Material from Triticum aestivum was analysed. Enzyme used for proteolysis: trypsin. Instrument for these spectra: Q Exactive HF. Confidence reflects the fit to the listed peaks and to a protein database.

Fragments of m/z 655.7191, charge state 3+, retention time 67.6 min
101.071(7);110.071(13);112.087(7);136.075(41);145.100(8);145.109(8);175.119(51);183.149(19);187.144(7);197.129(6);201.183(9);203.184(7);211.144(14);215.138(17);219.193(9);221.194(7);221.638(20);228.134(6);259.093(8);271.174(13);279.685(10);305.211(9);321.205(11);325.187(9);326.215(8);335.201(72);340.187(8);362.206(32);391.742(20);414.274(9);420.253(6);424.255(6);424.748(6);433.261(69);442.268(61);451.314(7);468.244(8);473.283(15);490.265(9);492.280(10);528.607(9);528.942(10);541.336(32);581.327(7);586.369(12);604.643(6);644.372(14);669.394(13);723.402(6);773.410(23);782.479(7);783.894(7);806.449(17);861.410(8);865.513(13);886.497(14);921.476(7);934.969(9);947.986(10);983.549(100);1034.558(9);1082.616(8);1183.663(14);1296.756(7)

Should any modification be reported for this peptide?
Yes, the peptide has an iTRAQ 8-plex tag on the N-terminus.

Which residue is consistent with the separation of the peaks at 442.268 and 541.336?
Taking the difference yields 99.068, in agreement with valine (V), residue mass 99.068.

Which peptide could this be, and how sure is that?
(itraq8)-HVQLTVPLEQLIDR, probability 0.99

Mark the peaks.
* 101.07 = imm. Q
* 110.07 = imm. H
* 112.09 = imm. R-NH3
* 175.12 = y(1)
* 183.15 = int. PL-CO
* 187.14 = int. LT-CO
* 197.13 = int. VP
* 211.14 = int. PL
* 215.14 = int. LT
* 221.64 = b(1)(2+)
* 228.13 = int. VQ
* 271.17 = b(2)(2+)
* 305.21 = tag ion
* 335.20 = b(3)(2+)
* 340.19 = int. PLE
* 391.74 = b(4)(2+)
* 414.27 = a(1)
* 433.26 = b(5)-H2O(2+)
* 442.27 = b(1)
* 468.24 = int. PLEQ
* 492.28 = y(8)(2+)
* 541.34 = b(2)
* 581.33 = int. PLEQL
* 644.37 = y(5)
* 669.39 = b(3)
* 773.41 = y(6)
* 782.48 = b(4)
* 865.51 = b(5)-H2O
* 886.50 = y(7)
* 983.55 = y(8)
* 1082.62 = y(9)
* 1183.66 = y(10)
* 1296.76 = y(11)

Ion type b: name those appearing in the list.
b1, b2, b3 and b4.